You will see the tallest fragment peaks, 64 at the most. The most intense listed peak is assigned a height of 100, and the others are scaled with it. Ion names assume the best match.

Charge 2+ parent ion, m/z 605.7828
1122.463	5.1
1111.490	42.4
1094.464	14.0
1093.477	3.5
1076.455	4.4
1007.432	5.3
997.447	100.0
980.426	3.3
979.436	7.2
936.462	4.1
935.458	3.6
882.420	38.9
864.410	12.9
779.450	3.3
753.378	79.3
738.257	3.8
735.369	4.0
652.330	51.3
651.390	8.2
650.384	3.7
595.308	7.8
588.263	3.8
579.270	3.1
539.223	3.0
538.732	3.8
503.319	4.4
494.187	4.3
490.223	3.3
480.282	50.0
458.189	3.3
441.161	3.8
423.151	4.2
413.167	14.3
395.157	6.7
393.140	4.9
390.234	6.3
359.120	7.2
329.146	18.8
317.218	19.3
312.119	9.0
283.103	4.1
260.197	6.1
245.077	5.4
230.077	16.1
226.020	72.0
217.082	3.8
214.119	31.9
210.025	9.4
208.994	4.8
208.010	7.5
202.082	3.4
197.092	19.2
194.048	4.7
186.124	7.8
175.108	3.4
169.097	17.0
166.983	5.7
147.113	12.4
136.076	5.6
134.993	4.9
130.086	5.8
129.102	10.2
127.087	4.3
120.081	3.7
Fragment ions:
147.113: y1
260.197: y2
317.218: y3
480.282: y4
595.308: y5
652.330: y6
753.378: y7
882.420: y8
997.447: y9
1111.490: y10
214.119: b2
329.146: b3
458.189: b4
129.102: y1-H2O
130.086: y1-NH3
735.369: y7-H2O
864.410: y8-H2O
979.436: y9-H2O
980.426: y9-NH3
490.223: y9-H2O^2
1093.477: y10-H2O
1094.464: y10-NH3
197.092: b2-NH3
312.119: b3-NH3
441.161: b4-NH3
186.124: a2
202.082: int. ND-CO
217.082: int. DE-CO
230.077: int. ND
245.077: int. DE
359.120: int. NDE
393.140: int. GDYG
136.076: immonium Y
Candidate: VNDETGDYGIK (confidence 99%)
Error: -0.2 ppm | Protein: MARVEL domain-containing protein (CPAR2_807950, G8BB22) | Location: 348-358 | Taxon: Candida parapsilosis | Precursor neutral mass: 1209.551 Da | Order not fixed by the main ion series: none

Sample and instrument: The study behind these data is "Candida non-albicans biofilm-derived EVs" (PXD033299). Taxonomy: Lodderomyces parapsilosis CDC317. The sample: strain: CDC 317 (ATCC MYA-4646); material: biofilm-derived extracellular vesicles; medium: RPMI 1640; time: 48 h biofilm; setting: biofilm in roller bottles, 37 °C. The protease used was trypsin. MS/MS acquired on Q Exactive.